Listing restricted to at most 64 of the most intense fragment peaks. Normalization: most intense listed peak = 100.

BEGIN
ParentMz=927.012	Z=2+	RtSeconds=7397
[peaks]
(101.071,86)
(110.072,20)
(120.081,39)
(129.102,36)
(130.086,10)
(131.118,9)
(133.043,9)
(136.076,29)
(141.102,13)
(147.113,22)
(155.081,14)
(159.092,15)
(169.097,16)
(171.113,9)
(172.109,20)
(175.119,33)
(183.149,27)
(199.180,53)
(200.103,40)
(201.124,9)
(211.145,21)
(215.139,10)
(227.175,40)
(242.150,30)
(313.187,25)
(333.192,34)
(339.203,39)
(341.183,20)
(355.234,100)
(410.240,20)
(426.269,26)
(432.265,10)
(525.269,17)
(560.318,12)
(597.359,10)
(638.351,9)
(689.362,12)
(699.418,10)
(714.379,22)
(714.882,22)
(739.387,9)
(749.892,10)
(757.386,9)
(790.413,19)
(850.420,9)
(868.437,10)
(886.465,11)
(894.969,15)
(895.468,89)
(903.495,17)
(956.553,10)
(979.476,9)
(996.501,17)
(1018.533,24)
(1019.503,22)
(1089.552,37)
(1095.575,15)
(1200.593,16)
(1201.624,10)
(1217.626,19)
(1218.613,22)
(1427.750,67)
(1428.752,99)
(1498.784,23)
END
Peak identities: b3 355.234, y12 M+1 1428.752, imm(Q) 101.071, y12 1427.750, a2 199.180, b2 227.175, int PLQ 339.203, y9 1089.552, y1-H2O 129.102, y2 333.192, b4 426.269, int LQA 313.187, y8 1018.533, y13 1498.784, y12++ M+1 714.882, y12++ 714.379, y1 147.113, int LQAP 410.240, y10 1217.626, y6 790.413, int PLQAD 525.269, y7 903.495, y10-NH3 1200.593, imm(W) 159.092, y5 689.362, y4 560.318, y7-NH3 886.465, y13++ 749.892, y1-NH3 130.086, y3 432.265, int PLQADL 638.351
Likeliest peptide: LLQAPLQADLTEQVWK
Confidence: high
Could also be: -
PTMs: none
Formula: C85H137N21O25
Calculated monoisotopic mass: 1852.0094 Da
Bonds covered: 13 of 15
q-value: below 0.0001
Organism: Mus musculus
Observed mass: 1852.009 Da
Order not fixed by the main ion series: P5-L6

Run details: Sample: Mus musculus. Experimental condition: genotype: wild type; material: skeletal muscle; extract: integral membrane fraction (carbonate-extracted); time: adult. Enzyme used for proteolysis: trypsin.